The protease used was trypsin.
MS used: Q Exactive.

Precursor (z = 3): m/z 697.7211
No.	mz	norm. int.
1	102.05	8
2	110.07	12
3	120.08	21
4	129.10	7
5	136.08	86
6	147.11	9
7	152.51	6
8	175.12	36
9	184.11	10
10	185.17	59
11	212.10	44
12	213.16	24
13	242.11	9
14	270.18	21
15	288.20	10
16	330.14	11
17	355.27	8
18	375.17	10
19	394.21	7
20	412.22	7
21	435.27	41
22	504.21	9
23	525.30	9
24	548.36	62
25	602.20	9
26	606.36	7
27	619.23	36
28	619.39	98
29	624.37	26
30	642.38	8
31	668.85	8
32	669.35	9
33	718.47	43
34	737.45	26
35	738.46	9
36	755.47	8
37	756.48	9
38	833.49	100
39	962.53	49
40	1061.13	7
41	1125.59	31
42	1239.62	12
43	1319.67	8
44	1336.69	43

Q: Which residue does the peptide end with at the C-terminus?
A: Arginine, R.

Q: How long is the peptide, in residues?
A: It contains 19 residues.

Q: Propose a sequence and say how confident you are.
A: LVGLSATLPNYEDVALFLR [secure]

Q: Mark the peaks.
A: 102.05 imm. E | 120.08 imm. F | 136.08 imm. Y | 175.12 y1 | 184.11 internal PN-CO | 185.17 a2 | 212.10 internal PN | 213.16 b2 | 270.18 b3 | 288.20 y2 | 375.17 internal PNY | 435.27 y3 | 504.21 internal PNYE | 548.36 y4 | 619.23 internal PNYED | 619.39 y5 | 624.37 b7-H2O | 642.38 b7 | 668.85 y11 2+ | 718.47 y6 | 737.45 b8-H2O | 755.47 b8 | 833.49 y7 | 962.53 y8 | 1125.59 y9 | 1319.67 y11-NH3 | 1336.69 y11

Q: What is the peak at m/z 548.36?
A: For m/z 548.36, the assignment is y4: the last 4 residues (LFLR), charge 1+.